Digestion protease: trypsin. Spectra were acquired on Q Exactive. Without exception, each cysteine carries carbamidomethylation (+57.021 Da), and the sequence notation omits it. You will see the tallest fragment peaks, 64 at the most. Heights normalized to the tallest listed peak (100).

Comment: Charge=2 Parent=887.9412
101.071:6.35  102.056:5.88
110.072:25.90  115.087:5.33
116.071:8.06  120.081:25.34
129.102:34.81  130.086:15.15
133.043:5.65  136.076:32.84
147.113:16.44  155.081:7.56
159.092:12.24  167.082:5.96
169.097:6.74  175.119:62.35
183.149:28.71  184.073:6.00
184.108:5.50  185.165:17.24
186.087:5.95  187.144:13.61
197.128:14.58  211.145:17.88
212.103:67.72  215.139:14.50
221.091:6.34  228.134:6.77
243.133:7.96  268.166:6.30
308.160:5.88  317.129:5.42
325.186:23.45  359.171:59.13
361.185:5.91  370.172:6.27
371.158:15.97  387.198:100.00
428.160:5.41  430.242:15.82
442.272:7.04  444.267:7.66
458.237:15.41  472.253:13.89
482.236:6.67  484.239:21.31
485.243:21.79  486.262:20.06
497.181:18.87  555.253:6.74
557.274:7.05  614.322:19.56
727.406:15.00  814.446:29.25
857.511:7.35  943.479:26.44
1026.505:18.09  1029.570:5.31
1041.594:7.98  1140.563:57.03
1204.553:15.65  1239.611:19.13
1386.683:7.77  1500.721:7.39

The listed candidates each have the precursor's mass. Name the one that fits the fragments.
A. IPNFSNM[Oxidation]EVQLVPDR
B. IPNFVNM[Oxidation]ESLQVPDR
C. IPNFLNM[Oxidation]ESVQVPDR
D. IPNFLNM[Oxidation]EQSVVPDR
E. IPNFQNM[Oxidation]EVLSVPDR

Select B (IPNFVNM[Oxidation]ESLQVPDR). The b and y ions that match come to 7 for A, 11 for B, 7 for C, 6 for D and 6 for E.

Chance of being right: 0.99
Marked peaks: imm. Q (101.071), imm. E (102.056), imm. F (120.081), y1 (175.119), a2 (183.149), b2 (211.145), b3-NH3 (308.160), b3 (325.186), PNF internal (359.171), NFV internal (361.185), y3-NH3 (370.172), y3 (387.198), PNFV internal (458.237), b4 (472.253), y4 (486.262), y5 (614.322), y6 (727.406), y7 (814.446), y8 (943.479), y10-CH4SO (1140.563), y10 (1204.553)